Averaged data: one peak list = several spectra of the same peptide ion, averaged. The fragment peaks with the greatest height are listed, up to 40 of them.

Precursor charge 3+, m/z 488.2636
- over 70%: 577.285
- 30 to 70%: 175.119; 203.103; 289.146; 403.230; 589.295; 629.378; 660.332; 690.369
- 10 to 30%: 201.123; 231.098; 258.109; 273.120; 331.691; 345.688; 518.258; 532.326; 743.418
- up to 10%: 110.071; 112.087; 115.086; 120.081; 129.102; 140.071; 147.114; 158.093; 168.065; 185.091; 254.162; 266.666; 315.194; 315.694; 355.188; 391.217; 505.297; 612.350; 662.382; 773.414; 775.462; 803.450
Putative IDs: {"PRHADLLAADIDR": "99%"}
Modifications: none; Theoretical neutral mass: 1461.7688 Da; Share of listed intensity explained: 68%; Species: Escherichia coli; Order not shown by the fragments: P1-R2, A4-D5, I11-D12
Fragment assignments: immonium H = 110.07, immonium R-NH3 = 112.09, y1-NH3 = 158.09, y1 = 175.12, b2 = 254.16, int(AAD) = 258.11, y2-NH3 = 273.12, b5++ = 289.15, b6++ = 345.69, b3 = 391.22, y3 = 403.23, y4 = 518.26, b5 = 577.29, y5 = 589.30, y6 = 660.33, a6 = 662.38, b6 = 690.37, y7 = 773.41, a7 = 775.46, b7 = 803.45

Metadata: Sampled organism(s): Escherichia coli. The peptide ions were fragmented by HCD.